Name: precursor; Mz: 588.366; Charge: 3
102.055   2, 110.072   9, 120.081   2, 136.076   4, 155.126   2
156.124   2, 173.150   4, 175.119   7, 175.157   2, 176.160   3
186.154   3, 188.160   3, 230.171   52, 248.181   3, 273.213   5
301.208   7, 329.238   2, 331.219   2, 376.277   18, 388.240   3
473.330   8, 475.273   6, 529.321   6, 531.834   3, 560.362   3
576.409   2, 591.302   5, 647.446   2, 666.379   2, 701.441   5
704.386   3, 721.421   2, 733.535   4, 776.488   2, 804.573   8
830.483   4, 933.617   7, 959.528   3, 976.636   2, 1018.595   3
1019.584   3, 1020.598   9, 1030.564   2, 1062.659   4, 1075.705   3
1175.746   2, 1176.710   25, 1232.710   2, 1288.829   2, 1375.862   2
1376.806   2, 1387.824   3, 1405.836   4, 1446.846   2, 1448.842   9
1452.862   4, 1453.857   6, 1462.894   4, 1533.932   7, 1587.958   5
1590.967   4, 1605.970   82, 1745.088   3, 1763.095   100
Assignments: {"y1 +K(tmt)": 376.277, "y2 +K(tmt)": 733.535, "y3 +A": 804.573, "y4 +E": 933.617, "y5 +E": 1062.659, "y5++": 531.834, "y6 +I": 1175.746, "y7 +L": 1288.829, "y8 +S": 1375.862, "y9 +S": 1462.894, "b1 +(tmt)-A": 301.208, "b2 +S": 388.240, "b3 +S": 475.273, "b5 +LI": 701.441, "b6 +E": 830.483, "b7 +E": 959.528, "b8 +A": 1030.564, "b9 +K(tmt)": 1387.824, "a1": 273.213, "prec": 1763.095, "imm. E": 102.055, "intact tag": 230.171}
Proposed sequence: (tmt)-ASSLIEEAK(tmt)K(tmt)
P(correct): 99%
Modifications: a TMT 6/10/11-plex tag on the N-terminus, a TMT 6/10/11-plex tag on K9 and a TMT 6/10/11-plex tag on K10
Elemental formula: C70[13C]12H142N15[15N]3O23
Calculated monoisotopic mass: 1762.0809 Da
Backbone bonds with an ion: 9 of 9
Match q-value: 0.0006
Source protein: Talin-1 (TLN1, Q9Y490)
Species: Homo sapiens

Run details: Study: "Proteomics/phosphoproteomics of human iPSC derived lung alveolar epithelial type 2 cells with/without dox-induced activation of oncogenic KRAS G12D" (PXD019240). Sample from Homo sapiens. Sample conditions: strain: iPSC line with NKX2-1 GFP and SFTPC tdTomato reporters; material: iPSC-derived alveolar epithelial type 2 cells; genotype: doxycycline-inducible KRAS G12D in AAVS1; extract: whole proteome; tmt mix: doxycycline vs vehicle. For digestion, trypsin was used. Acquired on Q Exactive HF-X. The software merged each recognised isotope cluster into one peak at charge 1.